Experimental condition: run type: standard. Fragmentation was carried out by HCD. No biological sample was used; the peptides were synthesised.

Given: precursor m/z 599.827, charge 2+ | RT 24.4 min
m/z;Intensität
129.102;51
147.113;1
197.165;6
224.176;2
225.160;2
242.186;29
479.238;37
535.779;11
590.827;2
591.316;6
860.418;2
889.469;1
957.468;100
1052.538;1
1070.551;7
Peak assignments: y1-H2O (129.102) | y1 (147.113) | b2-H2O (224.176) | b2-NH3 (225.160) | b2 (242.186) | y8²⁺ (479.238) | y9²⁺ (535.779) | parent-H2O²⁺ (590.827) | parent-NH3²⁺ (591.316) | y7 (860.418) | b8 (889.469) | y8 (957.468) | b9 (1052.538) | y9 (1070.551)
Peptide call: KIPSSTQFYK
Assignment confidence: high
Calculated mass: 1197.6394 Da; Bond coverage: 5 of 9; Residues the ladder does not order: S4-F8